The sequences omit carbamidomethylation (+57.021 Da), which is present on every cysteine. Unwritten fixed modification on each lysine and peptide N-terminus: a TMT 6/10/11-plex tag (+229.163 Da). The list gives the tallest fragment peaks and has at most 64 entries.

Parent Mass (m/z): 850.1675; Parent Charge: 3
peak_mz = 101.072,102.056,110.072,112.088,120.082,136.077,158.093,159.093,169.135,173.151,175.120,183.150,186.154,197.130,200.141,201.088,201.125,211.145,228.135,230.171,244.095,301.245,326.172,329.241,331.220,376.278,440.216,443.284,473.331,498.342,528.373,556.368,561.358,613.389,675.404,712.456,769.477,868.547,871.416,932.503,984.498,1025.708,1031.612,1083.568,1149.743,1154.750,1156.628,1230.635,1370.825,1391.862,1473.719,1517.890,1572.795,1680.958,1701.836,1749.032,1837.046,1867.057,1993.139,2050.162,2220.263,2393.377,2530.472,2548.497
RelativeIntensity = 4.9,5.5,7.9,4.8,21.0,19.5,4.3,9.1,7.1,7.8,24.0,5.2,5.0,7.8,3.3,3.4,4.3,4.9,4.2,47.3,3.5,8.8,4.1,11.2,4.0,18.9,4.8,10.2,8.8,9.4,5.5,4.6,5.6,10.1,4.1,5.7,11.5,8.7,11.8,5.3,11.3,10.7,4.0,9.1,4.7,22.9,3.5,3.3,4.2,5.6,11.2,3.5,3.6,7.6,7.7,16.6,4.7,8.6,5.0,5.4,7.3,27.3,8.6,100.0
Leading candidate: VNLGVGVYFTDEGKIPLLR
Confidence: 99%
Modified residues: only the fixed ones; Elemental formula: C113[13C]8H196N26[15N]2O31; Theoretical neutral mass: 2547.4830 Da; Backbone bonds with an ion: 13 of 18; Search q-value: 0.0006; Protein: Aminotransferase (tyrB1, Q0KCH9); Taxon: Cupriavidus necator; Neutral mass: 2547.481 Da
Fragment assignments: immonium E = 102.056, immonium R-NH3 = 112.088, immonium F = 120.082, immonium Y = 136.077, y1-NH3 = 158.093, y1 = 175.120, cleaved tag = 230.171, a1 = 301.245, b1 = 329.241, b2 = 443.284, y4 = 498.342, a3 = 528.373, b3 = 556.368, b4 = 613.389, b5 = 712.456, b6 = 769.477, b7 = 868.547, y7 = 1025.708, b8 = 1031.612, y8 = 1154.750, y10 = 1370.825, y11 = 1517.890, y12 = 1680.958, y14 = 1837.046, y16 = 1993.139, y18 = 2220.263, prec = 2548.497

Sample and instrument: Sample from Cupriavidus necator H16. Recorded for this sample: strain: H16; material: cells. The digestion used trypsin. Source instrument: Q Exactive. Fragment m/z values are singly charged equivalents where a charge could be assigned, and as recorded otherwise.